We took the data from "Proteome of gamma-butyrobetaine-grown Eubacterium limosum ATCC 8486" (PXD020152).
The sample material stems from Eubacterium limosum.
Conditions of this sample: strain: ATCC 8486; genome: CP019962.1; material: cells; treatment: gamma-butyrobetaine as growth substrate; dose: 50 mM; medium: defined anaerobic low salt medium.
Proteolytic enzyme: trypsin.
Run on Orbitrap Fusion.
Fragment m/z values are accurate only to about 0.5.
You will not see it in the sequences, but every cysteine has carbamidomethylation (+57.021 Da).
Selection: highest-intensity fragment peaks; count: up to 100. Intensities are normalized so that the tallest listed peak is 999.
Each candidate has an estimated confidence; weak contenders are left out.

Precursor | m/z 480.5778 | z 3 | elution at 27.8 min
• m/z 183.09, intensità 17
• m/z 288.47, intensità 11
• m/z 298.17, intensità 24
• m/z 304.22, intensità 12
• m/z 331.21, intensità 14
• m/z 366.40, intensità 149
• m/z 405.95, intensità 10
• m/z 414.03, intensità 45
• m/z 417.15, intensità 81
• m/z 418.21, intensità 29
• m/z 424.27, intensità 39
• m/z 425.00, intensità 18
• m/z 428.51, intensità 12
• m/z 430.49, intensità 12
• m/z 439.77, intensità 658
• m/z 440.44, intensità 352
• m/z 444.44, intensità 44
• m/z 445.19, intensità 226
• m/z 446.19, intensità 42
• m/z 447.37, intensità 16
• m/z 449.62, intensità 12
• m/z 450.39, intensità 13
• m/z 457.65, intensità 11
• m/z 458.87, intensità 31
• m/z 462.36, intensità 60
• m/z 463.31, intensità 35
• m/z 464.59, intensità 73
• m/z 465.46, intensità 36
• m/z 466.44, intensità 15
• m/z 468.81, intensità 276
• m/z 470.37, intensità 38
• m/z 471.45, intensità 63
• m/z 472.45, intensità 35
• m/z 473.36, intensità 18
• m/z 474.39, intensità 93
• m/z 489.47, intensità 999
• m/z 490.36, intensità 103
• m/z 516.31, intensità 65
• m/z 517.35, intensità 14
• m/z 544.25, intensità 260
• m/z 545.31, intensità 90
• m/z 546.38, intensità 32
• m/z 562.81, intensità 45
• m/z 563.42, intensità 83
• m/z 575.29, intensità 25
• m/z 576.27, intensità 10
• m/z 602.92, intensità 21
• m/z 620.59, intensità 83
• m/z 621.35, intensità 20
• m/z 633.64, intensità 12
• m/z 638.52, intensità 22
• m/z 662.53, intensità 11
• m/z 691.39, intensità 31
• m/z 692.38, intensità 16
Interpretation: EADFVFRDEIAK
ID confidence: 99%
Other possibilities: none
Mods: none
Calculated mass: 1438.7092 Da
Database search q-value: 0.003
Order not fixed by the main ion series: E1-A2, D8-K12
Identified fragments: y8++ = 489.47, y7++ = 439.77, b5-H2O = 544.25, b4-H2O = 445.19, y6++ = 366.40, b5-H2O iso1 = 545.31, y10++ = 620.59, y9++ = 562.81, b4-H2O iso1 = 446.19, b6-H2O = 691.39, y5 = 575.29, b3-H2O = 298.17, b6-H2O iso1 = 692.38, y5 iso1 = 576.27